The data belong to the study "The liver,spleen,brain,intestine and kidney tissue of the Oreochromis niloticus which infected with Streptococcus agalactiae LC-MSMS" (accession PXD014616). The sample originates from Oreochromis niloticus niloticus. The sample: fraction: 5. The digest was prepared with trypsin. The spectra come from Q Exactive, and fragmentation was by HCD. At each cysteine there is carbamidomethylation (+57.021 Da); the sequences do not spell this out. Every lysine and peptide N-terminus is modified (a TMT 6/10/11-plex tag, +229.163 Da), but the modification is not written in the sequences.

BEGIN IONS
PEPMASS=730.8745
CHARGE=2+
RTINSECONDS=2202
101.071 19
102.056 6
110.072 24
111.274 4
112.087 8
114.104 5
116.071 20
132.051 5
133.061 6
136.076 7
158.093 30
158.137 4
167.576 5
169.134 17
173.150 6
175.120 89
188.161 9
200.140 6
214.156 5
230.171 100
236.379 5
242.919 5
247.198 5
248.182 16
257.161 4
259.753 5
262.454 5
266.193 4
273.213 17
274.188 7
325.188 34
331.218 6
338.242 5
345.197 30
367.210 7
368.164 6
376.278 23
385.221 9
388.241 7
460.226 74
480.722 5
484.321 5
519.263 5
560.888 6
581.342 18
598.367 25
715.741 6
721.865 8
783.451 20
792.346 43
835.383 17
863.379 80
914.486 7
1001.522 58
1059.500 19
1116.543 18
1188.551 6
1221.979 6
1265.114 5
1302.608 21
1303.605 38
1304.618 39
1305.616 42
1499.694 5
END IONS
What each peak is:
175.120	y1 +R
274.188	y2 +V
598.367	y5 +PVQ
783.451	y8 +GGA
914.486	y9 +M
1001.522	y10 +S
1116.543	y11 +D
345.197	b1 +D
460.226	b2 +D
792.346	b6
863.379	b7 +A
1059.500	b9 +PV
158.093	y1-NH3
257.161	y2-NH3
385.221	y3-NH3
581.342	y5-NH3
519.263	a3
835.383	a7
721.865	precursor-H2O^2
325.188	PVQ internal
101.071	imm(Q)
112.087	imm(R-NH3)
230.171	whole tag
What it could be:
1) DDSMGGAPVQVR, near certain, 99%
PTMs: only the fixed ones; Chemical formula: C57[13C]4H102N17[15N]O21S; Precursor mass error: +3.6 ppm; Bond coverage: 9 of 11; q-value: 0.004; Protein's organism: Oreochromis niloticus; Order not fixed by the main ion series: P8-V9